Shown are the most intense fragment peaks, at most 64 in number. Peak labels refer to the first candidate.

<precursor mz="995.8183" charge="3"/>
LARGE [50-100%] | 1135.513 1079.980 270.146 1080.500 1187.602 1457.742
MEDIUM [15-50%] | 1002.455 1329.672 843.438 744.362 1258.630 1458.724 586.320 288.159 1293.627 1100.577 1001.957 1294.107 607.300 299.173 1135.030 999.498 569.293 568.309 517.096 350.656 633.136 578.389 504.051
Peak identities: 607.30 [y5] | 744.36 [y6 +H] | 843.44 [y7 +V] | 1100.58 [y10 +TGV] | 1187.60 [y11 +S] | 1258.63 [y12 +A] | 1329.67 [y13 +A] | 1457.74 [y15 +GA] | 1001.96 [y20++] | 1079.98 [y22++ +GV] | 288.16 [b3 +SSL] | 586.32 [b6 +INA] | 1135.03 [y23-H2O++] | 1135.51 [y23-NH3++] | 270.15 [b3-H2O] | 568.31 [b6-H2O] | 569.29 [b6-NH3] | 299.17 [int(INA)] | 1002.46 [y20++ isotope]
Assignment: SSLINALQGVGDDEEGAAASTGVVHTTTER
How sure: 90%
PTMs: none
Chemical formula: C122H201N37O50
Calculated monoisotopic mass: 2984.4323 Da
Precursor error: +0.3 ppm
Bonds covered: 12 of 29
Observed mass: 2984.433 Da

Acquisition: The sample comes from Mus musculus. The peptides come from proteins digested with trypsin. The instrument in this experiment was Orbitrap Exploris 480; ions were fragmented by HCD.